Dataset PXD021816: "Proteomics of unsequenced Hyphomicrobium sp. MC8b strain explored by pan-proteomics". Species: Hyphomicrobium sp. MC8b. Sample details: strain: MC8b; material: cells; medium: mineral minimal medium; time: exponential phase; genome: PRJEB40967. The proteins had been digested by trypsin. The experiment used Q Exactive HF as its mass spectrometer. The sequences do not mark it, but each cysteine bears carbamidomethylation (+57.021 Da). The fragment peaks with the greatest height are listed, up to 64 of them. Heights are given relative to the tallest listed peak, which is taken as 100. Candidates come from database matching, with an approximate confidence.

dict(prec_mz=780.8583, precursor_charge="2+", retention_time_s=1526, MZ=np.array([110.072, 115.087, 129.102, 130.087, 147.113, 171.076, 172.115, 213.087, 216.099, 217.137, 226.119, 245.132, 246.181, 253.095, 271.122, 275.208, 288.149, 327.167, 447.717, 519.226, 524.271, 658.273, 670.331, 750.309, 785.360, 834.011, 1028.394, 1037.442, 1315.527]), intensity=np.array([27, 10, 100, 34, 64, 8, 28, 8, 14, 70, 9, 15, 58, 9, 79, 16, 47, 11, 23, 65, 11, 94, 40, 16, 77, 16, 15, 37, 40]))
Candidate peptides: {"MRPGIDDHDYDVK": "99%"}
PTMs: none; Mass error: -1.1 ppm; Explained intensity: 75%; Bond coverage: 6 of 12; Residues the ladder does not order: M1-R2, P3-D6, H8-D9, Y10-D11
Identified fragments: 110.07 is immonium H, 129.10 is y1-H2O, 130.09 is y1-NH3, 147.11 is y1, 246.18 is y2, 253.10 is int(DH), 271.12 is b2-NH3, 288.15 is b2, 519.23 is b9^2, 524.27 is y4, 658.27 is b11^2, 670.33 is b6, 785.36 is b7, 1037.44 is b9, 1315.53 is b11